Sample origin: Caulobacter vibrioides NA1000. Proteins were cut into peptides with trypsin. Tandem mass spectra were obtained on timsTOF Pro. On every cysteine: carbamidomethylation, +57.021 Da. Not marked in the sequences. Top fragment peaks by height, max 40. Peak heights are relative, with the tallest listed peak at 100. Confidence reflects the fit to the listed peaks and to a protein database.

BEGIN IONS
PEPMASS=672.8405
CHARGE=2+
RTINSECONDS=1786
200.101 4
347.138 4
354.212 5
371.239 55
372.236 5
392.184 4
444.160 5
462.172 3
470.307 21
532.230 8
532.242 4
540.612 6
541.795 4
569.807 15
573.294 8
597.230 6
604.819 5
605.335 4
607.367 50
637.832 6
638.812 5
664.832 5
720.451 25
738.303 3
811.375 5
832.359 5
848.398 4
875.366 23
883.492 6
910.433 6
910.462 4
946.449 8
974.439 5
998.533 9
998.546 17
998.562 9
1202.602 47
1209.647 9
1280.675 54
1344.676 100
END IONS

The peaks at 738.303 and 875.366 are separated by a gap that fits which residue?
The difference is 137.063, which corresponds to histidine (H), residue mass 137.059.

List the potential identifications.
* AAGM[Oxidation]DYLHVPVR, confident, 99%

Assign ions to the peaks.
y3 371.24, y4 470.31, y5 607.37, y6 720.45, y8 998.55, y9++ 573.29, y10 1202.60, b3 200.10, b4 347.14, b5 462.17, b7 738.30, b8 875.37, b9 974.44, y3-NH3 354.21, b5-H2O 444.16, b8-CH4SO 811.38, a9 946.45, precursor 1344.68, internal DYL 392.18